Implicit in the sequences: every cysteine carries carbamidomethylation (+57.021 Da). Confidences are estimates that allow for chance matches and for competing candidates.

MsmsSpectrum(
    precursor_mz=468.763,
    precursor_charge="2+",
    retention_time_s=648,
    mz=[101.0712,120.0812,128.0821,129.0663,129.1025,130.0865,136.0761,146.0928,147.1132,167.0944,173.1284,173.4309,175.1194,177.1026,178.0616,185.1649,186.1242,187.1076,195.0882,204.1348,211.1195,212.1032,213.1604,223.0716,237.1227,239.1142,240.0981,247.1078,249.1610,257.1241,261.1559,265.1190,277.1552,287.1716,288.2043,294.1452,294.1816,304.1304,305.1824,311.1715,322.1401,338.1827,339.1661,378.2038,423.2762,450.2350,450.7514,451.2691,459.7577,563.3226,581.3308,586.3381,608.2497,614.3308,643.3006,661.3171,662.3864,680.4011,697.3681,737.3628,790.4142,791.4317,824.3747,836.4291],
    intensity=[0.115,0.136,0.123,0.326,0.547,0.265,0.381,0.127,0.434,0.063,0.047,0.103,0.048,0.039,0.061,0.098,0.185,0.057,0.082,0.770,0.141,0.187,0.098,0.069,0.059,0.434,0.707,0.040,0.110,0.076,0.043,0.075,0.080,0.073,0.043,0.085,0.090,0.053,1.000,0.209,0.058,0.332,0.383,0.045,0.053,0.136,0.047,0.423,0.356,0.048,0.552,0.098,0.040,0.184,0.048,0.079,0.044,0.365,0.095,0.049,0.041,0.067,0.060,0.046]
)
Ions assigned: y1 +K (147.1132), y2 +G (204.1348), y3 +T (305.1824), y5 +LY (581.3308), y6 +V (680.4011), b2 +QQ (257.1241), b7 (790.4142), y1-H2O (129.1025), y1-NH3 (130.0865), y2-H2O (186.1242), y2-NH3 (187.1076), y3-H2O (287.1716), y4-H2O (450.2350), y5-H2O (563.3226), y6-H2O (662.3864), y7-NH3 (791.4317), b2-H2O (239.1142), b2-NH3 (240.0981), b3-H2O (338.1827), b3-NH3 (339.1661), b4-H2O (451.2691), b5-H2O (614.3308), a1 (101.0712), parent-H2O(2+) (459.7577), int(VL-CO) (185.1649), int(VL) (213.1604), int(YT-CO) (237.1227), int(YT-H2O) (247.1078), int(LY-CO) (249.1610), int(YT) (265.1190), int(LY) (277.1552), int(YTG-H2O) (304.1304), int(YTG) (322.1401), int(LYT) (378.2038), immonium Y (136.0761)
Proposed sequence: QQVLYTGK 99%
Modified residues: none | Calculated monoisotopic mass: 935.5076 Da | Share of listed intensity explained: 77% | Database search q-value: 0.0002 | Observed mass: 935.511 Da | Order not fixed by the main ion series: L4-Y5

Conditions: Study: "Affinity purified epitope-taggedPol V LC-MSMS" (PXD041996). The sample originates from Arabidopsis thaliana. The sample: strain: T87 cell line; material: cultured cells; genotype: stably expressing 3xFLAG-10xHis-NRPE1 and GFP; extract: anti-FLAG affinity purified Pol V complex; medium: JPL3 medium. Digestion: trypsin. These are HCD spectra acquired on Q Exactive.